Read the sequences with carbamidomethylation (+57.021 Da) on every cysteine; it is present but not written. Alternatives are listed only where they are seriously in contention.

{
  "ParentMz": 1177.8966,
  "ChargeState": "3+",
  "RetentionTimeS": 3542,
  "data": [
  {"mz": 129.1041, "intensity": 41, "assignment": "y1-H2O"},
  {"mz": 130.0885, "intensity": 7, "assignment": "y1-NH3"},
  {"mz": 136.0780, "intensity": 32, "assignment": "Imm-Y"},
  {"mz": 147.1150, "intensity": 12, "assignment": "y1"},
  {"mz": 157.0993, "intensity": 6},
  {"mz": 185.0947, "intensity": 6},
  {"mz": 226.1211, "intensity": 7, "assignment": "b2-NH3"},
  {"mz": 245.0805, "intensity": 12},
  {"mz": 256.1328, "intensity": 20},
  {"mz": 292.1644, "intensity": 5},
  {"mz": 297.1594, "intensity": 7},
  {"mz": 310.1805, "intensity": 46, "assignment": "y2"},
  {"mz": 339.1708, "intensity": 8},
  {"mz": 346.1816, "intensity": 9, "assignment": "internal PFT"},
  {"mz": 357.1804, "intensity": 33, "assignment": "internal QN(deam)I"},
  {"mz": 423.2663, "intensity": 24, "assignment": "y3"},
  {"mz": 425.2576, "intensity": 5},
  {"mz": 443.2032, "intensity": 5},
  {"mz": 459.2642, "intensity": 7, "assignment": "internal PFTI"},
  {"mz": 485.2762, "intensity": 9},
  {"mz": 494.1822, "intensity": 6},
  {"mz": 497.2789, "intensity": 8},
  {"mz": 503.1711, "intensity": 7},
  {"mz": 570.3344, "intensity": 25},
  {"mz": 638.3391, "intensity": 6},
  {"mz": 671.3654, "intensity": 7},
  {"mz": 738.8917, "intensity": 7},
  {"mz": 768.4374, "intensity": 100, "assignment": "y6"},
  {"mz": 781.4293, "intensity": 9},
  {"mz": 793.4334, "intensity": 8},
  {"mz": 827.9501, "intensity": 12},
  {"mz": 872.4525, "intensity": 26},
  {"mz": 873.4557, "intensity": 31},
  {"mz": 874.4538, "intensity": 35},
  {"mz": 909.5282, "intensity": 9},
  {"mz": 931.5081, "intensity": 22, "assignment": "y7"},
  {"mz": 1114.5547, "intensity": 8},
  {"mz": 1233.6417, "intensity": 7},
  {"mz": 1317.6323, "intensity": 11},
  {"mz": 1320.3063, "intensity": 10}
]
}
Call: KNCQN(deam)ITVEVEEFVPEMTKYCYPFTIYK
How sure: 25%
Runners-up: KNCQ(deam)NITVEVEEFVPEMTKYCYPFTIYK (confidence 20%); KN(deam)CQNITVEVEEFVPEMTKYCYPFTIYK (confidence 10%); another sequence or form (confidence 45%)
Positional isomers that this scan does not fully resolve.
Observed mass: 3530.668 Da

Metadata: Source organism: Homo sapiens. Fragmentation was done with HCD.